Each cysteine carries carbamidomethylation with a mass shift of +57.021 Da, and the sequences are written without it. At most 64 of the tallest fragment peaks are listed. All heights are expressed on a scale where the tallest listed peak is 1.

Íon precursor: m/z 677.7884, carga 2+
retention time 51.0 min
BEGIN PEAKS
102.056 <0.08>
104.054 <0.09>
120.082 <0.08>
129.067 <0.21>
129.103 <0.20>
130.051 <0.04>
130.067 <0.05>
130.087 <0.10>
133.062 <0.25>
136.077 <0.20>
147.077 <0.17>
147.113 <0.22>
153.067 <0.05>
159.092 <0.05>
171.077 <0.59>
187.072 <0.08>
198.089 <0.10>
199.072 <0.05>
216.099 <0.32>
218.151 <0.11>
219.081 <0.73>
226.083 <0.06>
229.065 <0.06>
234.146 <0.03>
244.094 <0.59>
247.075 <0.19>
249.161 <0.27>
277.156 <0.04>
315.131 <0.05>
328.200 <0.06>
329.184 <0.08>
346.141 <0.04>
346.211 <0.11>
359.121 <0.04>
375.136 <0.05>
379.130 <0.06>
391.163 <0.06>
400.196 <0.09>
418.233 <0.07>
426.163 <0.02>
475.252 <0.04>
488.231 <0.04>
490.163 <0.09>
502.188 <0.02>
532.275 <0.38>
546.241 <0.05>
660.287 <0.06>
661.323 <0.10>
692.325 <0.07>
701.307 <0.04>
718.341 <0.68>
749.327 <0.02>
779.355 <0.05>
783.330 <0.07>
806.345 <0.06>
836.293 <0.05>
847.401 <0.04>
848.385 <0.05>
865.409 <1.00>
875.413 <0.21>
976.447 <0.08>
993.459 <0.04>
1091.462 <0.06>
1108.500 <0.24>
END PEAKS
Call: DMN(deam)QFGEGEQAK, medium; DMNQ(deam)FGEGEQAK, very low
Positional isomers that this scan does not fully resolve.
Protein's organism: Homo sapiens
Marked peaks (top candidate): 102.056 [imm(E)] | 104.054 [imm(M)] | 120.082 [imm(F)] | 129.103 [y1-H2O] | 130.087 [y1-NH3] | 147.113 [y1] | 187.072 [int(GE)] | 216.099 [int(N(deam)Q-CO)] | 218.151 [y2] | 219.081 [a2] | 229.065 [b2-H2O] | 244.094 [int(N(deam)Q)] | 247.075 [b2] | 315.131 [int(GEQ)] | 328.200 [y3-H2O] | 329.184 [y3-NH3] | 346.211 [y3] | 375.136 [int(MN(deam)Q)] | 391.163 [int(N(deam)QF)] | 475.252 [y4] | 488.231 [y9-H2O²⁺] | 490.163 [b4] | 532.275 [y5] | 546.241 [y10-NH3²⁺] | 661.323 [y6] | 701.307 [y7-NH3] | 718.341 [y7] | 847.401 [y8-H2O] | 848.385 [y8-NH3] | 865.409 [y8] | 976.447 [y9-NH3] | 993.459 [y9] | 1091.462 [y10-NH3] | 1108.500 [y10]

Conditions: The biological source of the sample is Homo sapiens. The peptides come from proteins digested with trypsin. Peptide fragmentation: HCD.